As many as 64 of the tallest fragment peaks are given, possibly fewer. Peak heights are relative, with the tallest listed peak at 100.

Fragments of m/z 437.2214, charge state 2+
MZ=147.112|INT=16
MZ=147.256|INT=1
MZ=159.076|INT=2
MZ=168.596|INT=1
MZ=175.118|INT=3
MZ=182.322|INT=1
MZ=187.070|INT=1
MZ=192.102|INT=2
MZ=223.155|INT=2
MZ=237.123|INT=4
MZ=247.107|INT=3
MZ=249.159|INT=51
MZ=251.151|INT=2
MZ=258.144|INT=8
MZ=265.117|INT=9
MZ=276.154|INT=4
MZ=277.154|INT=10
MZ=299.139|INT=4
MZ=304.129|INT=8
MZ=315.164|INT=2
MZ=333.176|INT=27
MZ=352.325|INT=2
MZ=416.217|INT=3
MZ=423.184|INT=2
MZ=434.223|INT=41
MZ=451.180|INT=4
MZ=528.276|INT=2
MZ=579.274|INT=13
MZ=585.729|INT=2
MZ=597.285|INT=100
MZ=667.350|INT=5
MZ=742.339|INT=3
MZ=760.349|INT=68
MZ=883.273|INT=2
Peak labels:
  147.112 y1
  276.154 y2
  333.176 y3
  434.223 y4
  597.285 y5
  760.349 y6
  277.154 b2
  258.144 y2-18
  315.164 y3-18
  416.217 y4-18
  579.274 y5-18
  742.339 y6-18
  249.159 a2
  159.076 int(TG)
  187.070 int(GE)
  237.123 int(YT-28)
  247.107 int(YT-18)
  265.117 int(YT)
  451.180 int(YTGE)
Shortlist:
- LYYTGEK - 0.99
Calculated monoisotopic mass: 872.4280 Da
Intensity explained: 90%
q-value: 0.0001
Taxon: Homo sapiens
Cleavage: one end was not made by the enzyme

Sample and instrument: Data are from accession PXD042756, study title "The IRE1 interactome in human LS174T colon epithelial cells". The sample was sourced from Homo sapiens. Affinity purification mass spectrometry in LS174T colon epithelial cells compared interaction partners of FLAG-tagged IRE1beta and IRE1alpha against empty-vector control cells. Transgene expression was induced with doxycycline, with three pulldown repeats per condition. The peptides result from digestion with trypsin. Data were collected on Q Exactive. These are deconvoluted peaks, so an ion of higher charge, the precursor included, can appear at its 1+ m/z.